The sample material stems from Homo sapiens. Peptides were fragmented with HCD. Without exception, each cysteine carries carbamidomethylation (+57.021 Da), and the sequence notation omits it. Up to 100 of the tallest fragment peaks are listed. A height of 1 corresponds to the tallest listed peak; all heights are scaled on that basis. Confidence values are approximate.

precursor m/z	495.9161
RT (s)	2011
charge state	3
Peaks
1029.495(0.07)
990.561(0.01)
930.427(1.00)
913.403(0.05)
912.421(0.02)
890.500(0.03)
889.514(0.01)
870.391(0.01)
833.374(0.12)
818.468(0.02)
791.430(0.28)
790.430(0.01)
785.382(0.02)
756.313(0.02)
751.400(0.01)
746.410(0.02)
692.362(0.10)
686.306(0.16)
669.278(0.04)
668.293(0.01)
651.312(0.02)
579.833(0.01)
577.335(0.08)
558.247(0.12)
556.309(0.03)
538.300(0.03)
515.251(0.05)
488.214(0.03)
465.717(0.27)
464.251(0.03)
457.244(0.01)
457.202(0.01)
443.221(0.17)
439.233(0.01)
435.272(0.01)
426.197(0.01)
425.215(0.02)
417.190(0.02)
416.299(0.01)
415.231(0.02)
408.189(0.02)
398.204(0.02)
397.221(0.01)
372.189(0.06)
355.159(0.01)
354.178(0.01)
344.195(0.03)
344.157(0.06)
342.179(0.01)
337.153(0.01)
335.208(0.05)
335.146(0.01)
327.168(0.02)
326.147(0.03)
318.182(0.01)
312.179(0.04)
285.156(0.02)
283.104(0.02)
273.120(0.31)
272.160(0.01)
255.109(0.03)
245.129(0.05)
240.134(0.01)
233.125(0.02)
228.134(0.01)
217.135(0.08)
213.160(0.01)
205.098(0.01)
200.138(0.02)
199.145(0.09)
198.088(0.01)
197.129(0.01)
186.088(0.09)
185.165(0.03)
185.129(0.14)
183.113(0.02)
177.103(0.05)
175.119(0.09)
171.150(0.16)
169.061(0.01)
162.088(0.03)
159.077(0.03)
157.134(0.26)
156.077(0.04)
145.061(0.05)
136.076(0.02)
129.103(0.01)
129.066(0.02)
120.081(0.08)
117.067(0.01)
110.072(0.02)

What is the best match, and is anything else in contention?
1. LASGQVPFQDMHR: 99%

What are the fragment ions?
110.072 imm. H, 117.067 internal-SG-CO, 120.081 imm. F, 145.061 internal-SG, 157.134 a2, 159.077 internal-AS, 175.119 y1, 185.129 b2, 186.088 internal-GQ, 197.129 internal-VP, 200.138 internal-QV-CO, 217.135 internal-PF-CO, 228.134 internal-QV, 245.129 internal-PF, 255.109 internal-SGQ-H2O, 272.160 b3, 273.120 internal-SGQ, 285.156 internal-GQV, 312.179 y2, 335.146 y5-NH3++, 344.157 internal-ASGQ, 344.195 internal-VPF, 372.189 internal-SGQV, 408.189 y6-H2O++, 417.190 y6++, 426.197 y3-NH3, 439.233 b5-H2O, 443.221 y3, 457.202 y7-NH3++, 457.244 b5, 465.717 y7++, 488.214 internal-PFQD, 515.251 y8++, 538.300 b6-H2O, 556.309 b6, 558.247 y4, 651.312 y11++, 668.293 y5-H2O, 669.278 y5-NH3, 686.306 y5, 756.313 internal-PFQDMH, 833.374 y6, 912.421 y7-H2O, 913.403 y7-NH3, 930.427 y7, 1029.495 y8

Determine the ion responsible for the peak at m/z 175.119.
The ion at m/z 175.119 is y1, corresponding to the last residue (R), charge 1+.